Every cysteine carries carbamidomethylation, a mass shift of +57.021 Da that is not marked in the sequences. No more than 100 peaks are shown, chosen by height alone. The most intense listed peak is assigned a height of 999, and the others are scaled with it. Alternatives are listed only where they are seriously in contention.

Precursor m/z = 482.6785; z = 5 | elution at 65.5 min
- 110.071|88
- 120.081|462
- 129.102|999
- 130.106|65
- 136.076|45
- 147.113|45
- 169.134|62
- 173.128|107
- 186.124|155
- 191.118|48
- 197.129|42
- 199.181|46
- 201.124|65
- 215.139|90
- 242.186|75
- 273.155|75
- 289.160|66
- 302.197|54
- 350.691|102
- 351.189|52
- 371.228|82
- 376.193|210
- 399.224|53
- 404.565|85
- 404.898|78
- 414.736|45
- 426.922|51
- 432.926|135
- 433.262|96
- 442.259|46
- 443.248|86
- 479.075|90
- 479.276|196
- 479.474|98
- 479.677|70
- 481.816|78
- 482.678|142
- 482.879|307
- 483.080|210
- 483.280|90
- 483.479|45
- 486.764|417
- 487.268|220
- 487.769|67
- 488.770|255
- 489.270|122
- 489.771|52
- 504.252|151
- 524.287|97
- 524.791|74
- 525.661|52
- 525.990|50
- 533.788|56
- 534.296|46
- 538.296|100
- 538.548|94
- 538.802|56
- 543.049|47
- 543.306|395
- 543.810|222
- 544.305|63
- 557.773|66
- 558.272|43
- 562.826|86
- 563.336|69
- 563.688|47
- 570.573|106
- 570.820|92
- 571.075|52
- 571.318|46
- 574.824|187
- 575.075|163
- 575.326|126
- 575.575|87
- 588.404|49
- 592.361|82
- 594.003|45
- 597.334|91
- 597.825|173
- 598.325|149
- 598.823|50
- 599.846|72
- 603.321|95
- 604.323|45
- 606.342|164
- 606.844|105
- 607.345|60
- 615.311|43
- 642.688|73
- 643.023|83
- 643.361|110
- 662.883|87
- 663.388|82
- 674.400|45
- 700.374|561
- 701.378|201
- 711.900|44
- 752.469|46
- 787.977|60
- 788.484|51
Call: LKEIFDKIHSLLSGKPVQSGGR
Confidence: 99%
PTMs: none | Formula: C108H181N31O31 | Intensity explained: 61% | From protein: mRNA export factor GLE1 (GLE1, Q53GS7) | Observed mass: 2408.356 Da | Stretches of unproven order: L1-K2, F5-I8, G20-R22
Fragment ions: y7 (700.374) | imm. F (120.081) | y10++ (486.764) | y11++ (543.306) | precursor^5 isotope (482.879) | y11++ isotope (543.810) | y10++ isotope (487.268) | y4 (376.193) | precursor^5 2nd isotope (483.080) | y7 isotope (701.378) | precursor-NH3^5 (479.276) | b10-NH3++ (597.825) | b10++ (606.342) | GK internal (186.124) | y5 (504.252) | b10-NH3++ isotope (598.325) | precursor^5 (482.678) | y13++ (643.361) | SL-CO internal (173.128) | b10++ isotope (606.844) | y7++ (350.691) | precursor-NH3^5 isotope (479.474) | y6 (603.321) | b10-H2O++ (597.334) | precursor-H2O^5 (479.075) | precursor^5 3rd isotope (483.280) | imm. H (110.071) | b11++ (662.883) | b9++ (562.826) | y9++ (443.248) | b10+++ (404.565) | y18+++ isotope (643.023) | b3 (371.228) | b11++ isotope (663.388) | b10+++ isotope (404.898) | SGK internal (273.155) | b2 (242.186) | y18+++ (642.688) | y12++ (599.846) | precursor-NH3^5 2nd isotope (479.677) | y10++ 2nd isotope (487.769) | y3 (289.160) | SL internal (201.124) | PV-CO internal (169.134) | b10++ 2nd isotope (607.345) | y7++ isotope (351.189) | b10-NH3++ 2nd isotope (598.823) | b11+++ (442.259) | y11-H2O++ (534.296) | y8++ (414.736) | y6 isotope (604.323) | y14++ (711.900) | PV internal (197.129)

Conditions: Material from Homo sapiens was analysed. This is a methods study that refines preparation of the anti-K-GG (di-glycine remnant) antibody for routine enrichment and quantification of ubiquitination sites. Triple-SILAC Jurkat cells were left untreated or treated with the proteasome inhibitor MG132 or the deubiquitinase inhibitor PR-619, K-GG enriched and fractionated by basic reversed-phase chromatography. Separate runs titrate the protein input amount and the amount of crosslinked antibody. Sample details: extract: K-GG peptide immunoprecipitation; dose: 15 mg protein input. Digestion was done with trypsin. Which fragmentation method? HCD.